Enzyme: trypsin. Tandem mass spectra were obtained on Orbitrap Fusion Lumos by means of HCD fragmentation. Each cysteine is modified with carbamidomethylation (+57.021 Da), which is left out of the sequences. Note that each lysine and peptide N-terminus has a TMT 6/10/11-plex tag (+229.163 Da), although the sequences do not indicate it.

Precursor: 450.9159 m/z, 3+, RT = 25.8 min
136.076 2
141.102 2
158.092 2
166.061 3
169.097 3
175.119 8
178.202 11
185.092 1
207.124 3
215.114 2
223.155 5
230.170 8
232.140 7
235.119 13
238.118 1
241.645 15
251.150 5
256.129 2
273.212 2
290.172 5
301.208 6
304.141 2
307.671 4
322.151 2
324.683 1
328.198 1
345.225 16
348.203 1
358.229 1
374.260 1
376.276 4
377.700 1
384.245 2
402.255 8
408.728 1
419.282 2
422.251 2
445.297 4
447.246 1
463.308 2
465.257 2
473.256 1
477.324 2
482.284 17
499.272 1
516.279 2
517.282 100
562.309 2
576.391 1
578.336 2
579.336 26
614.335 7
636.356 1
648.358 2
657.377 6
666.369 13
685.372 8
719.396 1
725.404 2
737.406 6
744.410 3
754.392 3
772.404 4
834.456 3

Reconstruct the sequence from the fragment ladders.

A neutral mass of 1349.726 Da follows from the precursor at m/z 450.9159 with charge 3+.

y ions in order from the C-terminus, measured from water plus a proton (19.018):
y1 175.119: +156.101 = R
y2 232.140: +57.021 = G
y3 345.225: +113.085 = L/I
y4 482.284: +137.059 = H
y5 579.336: +97.052 = P
y6 666.369: +87.033 = S
y7 737.406: +71.037 = A
y8 834.456: +97.050 = P
MH+ exceeds the last y ion by 516.28, corresponding to a gap consistent with T + W, after taking off the terminal +229.16

b series | from N-terminus | start H+ (1.007):
b1 301.208: +300.201 = A with the terminal +229.16
b2 402.255: +101.047 = T
b3 517.282: +115.027 = D
b4 614.335: +97.053 = P
b5 685.372: +71.037 = A
b6 772.404: +87.032 = S

Peptide matched to the spectrum: ATDPASPHIGR, computed mass 1349.725 Da. The steps do not tell L from I, so the letters chosen there are not shown by the ladders.

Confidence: almost certain
Fragment annotation: {"int(PA-CO)": 141.102, "y_1-NH3": 158.092, "int(PA)": 169.097, "y_1": 175.119, "int(SP)": 185.092, "int(PH-CO)": 207.124, "y_2-NH3": 215.114, "int(HI-CO)": 223.155, "intact tag": 230.170, "y_2": 232.140, "int(PH)": 235.119, "int(PAS-H2O)": 238.118, "y_4++": 241.645, "int(HI)": 251.150, "int(PAS)": 256.129, "a_1": 273.212, "y_5++": 290.172, "b_1": 301.208, "int(SPH-H2O)": 304.141, "int(SPH)": 322.151, "y_6-H2O++": 324.683, "y_3-NH3": 328.198, "y_3": 345.225, "int(PHI)": 348.203, "a_2": 374.260, "b_2-H2O": 384.245, "b_2": 402.255, "y_8-H2O++": 408.728, "y_4-NH3": 465.257, "y_4": 482.284, "b_3-H2O": 499.272, "b_3": 517.282, "y_5-NH3": 562.309, "y_5": 579.336, "b_4": 614.335, "y_6-H2O": 648.358, "a_5": 657.377, "y_6": 666.369, "b_5": 685.372, "y_7-H2O": 719.396, "y_7": 737.406, "a_6": 744.410, "b_6-H2O": 754.392, "b_6": 772.404, "y_8": 834.456}